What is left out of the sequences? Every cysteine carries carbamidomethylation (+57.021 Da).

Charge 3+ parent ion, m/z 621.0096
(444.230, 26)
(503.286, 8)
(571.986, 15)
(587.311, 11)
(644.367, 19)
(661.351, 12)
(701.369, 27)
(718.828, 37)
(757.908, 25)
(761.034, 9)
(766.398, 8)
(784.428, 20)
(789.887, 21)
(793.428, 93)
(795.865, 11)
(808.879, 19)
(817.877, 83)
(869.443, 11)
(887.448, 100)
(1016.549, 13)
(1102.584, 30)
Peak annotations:
ion	m/z
y5	503.286
y7	661.351
y9	887.448
y9(2+)	444.230
y11	1102.584
y12(2+)	587.311
y14(2+)	701.369
y15(2+)	757.908
y16(2+)	793.428
y17(3+)	571.986
y9-H2O	869.443
y16-H2O(2+)	784.428
What it could be:
#1 FKALDLASKPEGTGTPTK | highly likely
PTMs: none; Theoretical neutral mass: 1859.9993 Da; Precursor neutral mass: 1860.007 Da; Residues whose order the peaks leave open: D5-L6, S8-K9, P10-E11, G12-T13, G14-K18

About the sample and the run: The biological material was derived from Arabidopsis thaliana. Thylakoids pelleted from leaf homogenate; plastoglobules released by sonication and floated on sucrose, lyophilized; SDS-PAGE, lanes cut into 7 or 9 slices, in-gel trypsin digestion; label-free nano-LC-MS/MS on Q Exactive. Sample conditions: strain: Col-0; time: 2.5 weeks growth; medium: soil, 16 hour photoperiod. Proteins were digested with trypsin. These spectra were measured on Q Exactive.